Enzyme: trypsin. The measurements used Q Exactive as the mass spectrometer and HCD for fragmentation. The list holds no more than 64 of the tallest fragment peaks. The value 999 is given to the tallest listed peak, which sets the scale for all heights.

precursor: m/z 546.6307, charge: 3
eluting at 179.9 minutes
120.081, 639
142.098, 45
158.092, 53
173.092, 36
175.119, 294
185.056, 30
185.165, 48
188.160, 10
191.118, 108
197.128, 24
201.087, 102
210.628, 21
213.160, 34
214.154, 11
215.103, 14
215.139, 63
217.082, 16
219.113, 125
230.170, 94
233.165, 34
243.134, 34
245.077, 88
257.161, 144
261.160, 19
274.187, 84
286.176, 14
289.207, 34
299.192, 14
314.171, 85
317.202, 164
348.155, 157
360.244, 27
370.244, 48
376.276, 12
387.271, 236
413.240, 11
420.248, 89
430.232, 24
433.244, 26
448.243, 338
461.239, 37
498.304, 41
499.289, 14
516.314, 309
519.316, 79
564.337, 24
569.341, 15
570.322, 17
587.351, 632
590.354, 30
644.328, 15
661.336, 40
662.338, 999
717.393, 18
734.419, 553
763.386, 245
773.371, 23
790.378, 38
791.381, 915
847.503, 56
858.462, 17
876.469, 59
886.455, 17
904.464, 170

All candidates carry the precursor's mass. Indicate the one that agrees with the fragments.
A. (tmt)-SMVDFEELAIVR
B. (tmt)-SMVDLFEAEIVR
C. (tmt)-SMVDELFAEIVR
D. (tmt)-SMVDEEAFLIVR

Answer: C ((tmt)-SMVDELFAEIVR).

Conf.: very strong, 99%
Fragment annotation: 120.081: imm(F), 158.092: y1-NH3, 173.092: internal-AE-CO, 175.119: y1, 185.165: internal-IV-CO, 191.118: internal-FA-CO, 201.087: internal-AE, 213.160: internal-IV, 215.103: internal-VD, 215.139: internal-EL-CO, 217.082: internal-DE-CO, 219.113: internal-FA, 230.170: cleaved tag, 233.165: internal-LF-CO, 243.134: internal-EL, 245.077: internal-DE, 257.161: y2-NH3, 261.160: internal-LF, 274.187: y2, 289.207: a1, 314.171: internal-AEI, 317.202: b1, 348.155: internal-FAE, 370.244: y3-NH3, 387.271: y3, 413.240: internal-AEIV, 420.248: a2, 430.232: b2-H2O, 448.243: b2, 461.239: internal-ELFA, 498.304: y4-H2O, 499.289: y4-NH3, 516.314: y4, 519.316: a3, 569.341: y5-H2O, 570.322: y5-NH3, 587.351: y5, 644.328: b4-H2O, 662.338: b4, 717.393: y6-NH3, 734.419: y6, 763.386: a5, 773.371: b5-H2O, 791.381: b5, 847.503: y7, 876.469: a6, 886.455: b6-H2O, 904.464: b6